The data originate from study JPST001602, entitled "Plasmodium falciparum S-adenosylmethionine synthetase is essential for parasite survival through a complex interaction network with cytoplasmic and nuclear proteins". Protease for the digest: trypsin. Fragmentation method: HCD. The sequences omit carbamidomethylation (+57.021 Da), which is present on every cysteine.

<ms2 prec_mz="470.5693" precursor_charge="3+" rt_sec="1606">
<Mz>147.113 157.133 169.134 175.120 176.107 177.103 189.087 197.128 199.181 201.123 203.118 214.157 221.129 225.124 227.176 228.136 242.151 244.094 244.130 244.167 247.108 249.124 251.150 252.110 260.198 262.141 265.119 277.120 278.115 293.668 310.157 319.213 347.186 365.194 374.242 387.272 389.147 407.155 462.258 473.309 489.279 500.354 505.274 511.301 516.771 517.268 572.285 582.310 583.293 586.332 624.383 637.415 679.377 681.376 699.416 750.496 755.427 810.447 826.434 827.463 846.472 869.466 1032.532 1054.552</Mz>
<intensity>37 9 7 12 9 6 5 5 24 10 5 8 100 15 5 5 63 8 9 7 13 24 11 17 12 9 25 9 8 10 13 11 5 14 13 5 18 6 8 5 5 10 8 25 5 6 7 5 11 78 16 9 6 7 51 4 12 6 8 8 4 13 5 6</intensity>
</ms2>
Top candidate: TFEYNMIHNIK
Assignment confidence: 0.99
Close rivals: nothing close
Modifications: none
Molecular formula: C64H96N16O18S
Mass error: +3.6 ppm
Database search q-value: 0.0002
Residues whose order the peaks leave open: T1-F2
Ion assignments:
mz,ion
147.113,y1
221.129,a2
249.124,b2
260.198,y2
365.194,int. IHN
374.242,y3
389.147,int. EYN-H2O
407.155,int. EYN
511.301,y4
516.771,y8(2+)
517.268,y8(2+) isotope
572.285,y9-H2O(2+)
624.383,y5
755.427,y6
869.466,y7
1032.532,y8